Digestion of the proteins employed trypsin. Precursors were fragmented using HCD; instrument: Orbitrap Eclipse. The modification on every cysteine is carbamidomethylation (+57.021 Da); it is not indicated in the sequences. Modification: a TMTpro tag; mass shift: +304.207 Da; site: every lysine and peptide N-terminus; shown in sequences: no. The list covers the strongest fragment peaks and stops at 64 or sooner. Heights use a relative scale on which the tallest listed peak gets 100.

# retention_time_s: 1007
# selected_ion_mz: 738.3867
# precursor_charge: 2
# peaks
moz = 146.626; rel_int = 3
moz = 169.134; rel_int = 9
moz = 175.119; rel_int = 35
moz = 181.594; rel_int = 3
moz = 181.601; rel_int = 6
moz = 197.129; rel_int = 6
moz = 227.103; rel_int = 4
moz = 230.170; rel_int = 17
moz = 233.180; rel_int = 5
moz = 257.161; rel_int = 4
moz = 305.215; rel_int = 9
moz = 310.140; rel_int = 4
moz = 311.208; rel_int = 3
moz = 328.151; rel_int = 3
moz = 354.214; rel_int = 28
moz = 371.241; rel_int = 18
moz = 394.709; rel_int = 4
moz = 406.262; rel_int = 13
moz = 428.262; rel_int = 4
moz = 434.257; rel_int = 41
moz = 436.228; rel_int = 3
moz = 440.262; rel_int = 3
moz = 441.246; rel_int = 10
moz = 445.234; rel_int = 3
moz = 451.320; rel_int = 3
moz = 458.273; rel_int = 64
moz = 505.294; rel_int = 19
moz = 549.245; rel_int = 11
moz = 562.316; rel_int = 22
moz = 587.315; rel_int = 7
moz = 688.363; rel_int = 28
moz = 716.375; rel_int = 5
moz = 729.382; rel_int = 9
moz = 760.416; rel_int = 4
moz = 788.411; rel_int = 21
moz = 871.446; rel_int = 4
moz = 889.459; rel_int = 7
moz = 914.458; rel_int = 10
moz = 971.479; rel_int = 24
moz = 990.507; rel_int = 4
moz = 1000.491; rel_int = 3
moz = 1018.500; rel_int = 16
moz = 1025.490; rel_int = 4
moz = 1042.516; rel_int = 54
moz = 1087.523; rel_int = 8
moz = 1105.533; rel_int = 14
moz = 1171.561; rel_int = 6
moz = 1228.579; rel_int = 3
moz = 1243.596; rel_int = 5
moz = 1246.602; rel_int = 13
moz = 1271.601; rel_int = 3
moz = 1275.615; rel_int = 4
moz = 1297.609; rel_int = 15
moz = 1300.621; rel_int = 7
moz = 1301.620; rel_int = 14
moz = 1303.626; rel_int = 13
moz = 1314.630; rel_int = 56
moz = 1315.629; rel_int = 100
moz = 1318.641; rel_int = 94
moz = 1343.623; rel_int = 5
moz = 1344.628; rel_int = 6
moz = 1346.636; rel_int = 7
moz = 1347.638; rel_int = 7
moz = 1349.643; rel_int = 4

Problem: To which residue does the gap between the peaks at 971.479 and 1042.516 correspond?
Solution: gap=71.037; residue=alanine (A); residue mass=71.037

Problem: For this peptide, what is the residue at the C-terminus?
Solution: The residue is arginine (R).

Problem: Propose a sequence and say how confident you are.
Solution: EAGPETESPVR
Est. probability: 0.99

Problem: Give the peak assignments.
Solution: y1+ 175.119, y3+ 371.241, y4+ 458.273, y5+ 587.315, y6+ 688.363, y8+ 914.458, y9+ 971.479, y10+ 1042.516, b1+ 434.257, b2+ 505.294, b3+ 562.316, b5+ 788.411, b6+ 889.459, b7+ 1018.500, b8+ 1105.533, y2-NH3+ 257.161, y3-NH3+ 354.214, y4-H2O+ 440.262, y4-NH3+ 441.246, y10-NH3+ 1025.490, b6-H2O+ 871.446, b7-H2O+ 1000.491, b8-H2O+ 1087.523, a1+ 406.262, a5+ 760.416, a7+ 990.507, prec-H2O++ 729.382, int(PV-CO) 169.134, int(PV) 197.129, int(PE) 227.103, int(PET-H2O) 310.140, int(PET) 328.151, whole tag 305.215

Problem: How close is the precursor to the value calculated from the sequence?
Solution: Against the calculated m/z of 738.3867, the error is 0.0 ppm.

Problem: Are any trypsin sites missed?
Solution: None were missed.

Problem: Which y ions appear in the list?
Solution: y1, y3, y4, y5, y6, y8, y9 and y10.